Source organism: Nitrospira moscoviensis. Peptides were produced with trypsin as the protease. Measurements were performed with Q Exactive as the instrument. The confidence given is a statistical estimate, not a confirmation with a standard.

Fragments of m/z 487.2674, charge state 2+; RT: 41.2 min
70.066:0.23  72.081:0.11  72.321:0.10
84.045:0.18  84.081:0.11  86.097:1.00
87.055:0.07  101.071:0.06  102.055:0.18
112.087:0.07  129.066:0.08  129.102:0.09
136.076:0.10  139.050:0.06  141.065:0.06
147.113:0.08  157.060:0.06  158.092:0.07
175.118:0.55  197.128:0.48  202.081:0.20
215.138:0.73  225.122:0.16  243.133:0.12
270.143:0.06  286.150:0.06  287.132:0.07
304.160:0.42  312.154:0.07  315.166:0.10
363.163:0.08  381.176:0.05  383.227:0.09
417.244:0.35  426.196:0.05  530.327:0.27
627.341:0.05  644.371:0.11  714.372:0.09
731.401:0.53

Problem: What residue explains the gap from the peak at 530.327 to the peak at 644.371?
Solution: The distance between the peaks is 114.044, which fits the residue mass of asparagine (N), 114.043.

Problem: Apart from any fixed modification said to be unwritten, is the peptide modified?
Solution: Modifications to report: none.

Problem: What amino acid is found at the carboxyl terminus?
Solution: Arginine, written R.

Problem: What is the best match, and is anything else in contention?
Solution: {"ELSNLIER": "confident, 99%"}

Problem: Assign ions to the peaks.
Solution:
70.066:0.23 [?]  72.081:0.11 [?]  72.321:0.10 [?]
84.045:0.18 [imm(E-H2O)]  84.081:0.11 [?]  86.097:1.00 [imm(L/I)]
87.055:0.07 [imm(N)]  101.071:0.06 [?]  102.055:0.18 [a1]
112.087:0.07 [imm(R-NH3)]  129.066:0.08 [?]  129.102:0.09 [?]
136.076:0.10 [?]  139.050:0.06 [?]  141.065:0.06 [?]
147.113:0.08 [?]  157.060:0.06 [?]  158.092:0.07 [y1-NH3]
175.118:0.55 [y1]  197.128:0.48 [?]  202.081:0.20 [internal-SN]
215.138:0.73 [a2]  225.122:0.16 [b2-H2O]  243.133:0.12 [b2]
270.143:0.06 [?]  286.150:0.06 [y2-H2O]  287.132:0.07 [y2-NH3]
304.160:0.42 [y2]  312.154:0.07 [b3-H2O]  315.166:0.10 [internal-LSN]
363.163:0.08 [?]  381.176:0.05 [?]  383.227:0.09 [?]
417.244:0.35 [y3]  426.196:0.05 [b4-H2O]  530.327:0.27 [y4]
627.341:0.05 [y5-NH3]  644.371:0.11 [y5]  714.372:0.09 [y6-NH3]
731.401:0.53 [y6]

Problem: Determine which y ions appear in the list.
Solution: y1, y2, y3, y4, y5 and y6.

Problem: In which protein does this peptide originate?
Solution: Sigma-54 dependent transcriptional regulator (NITMOv2_3257, A0A0K2GG98), residues 363 to 370; number of other genes with the same peptide: 1.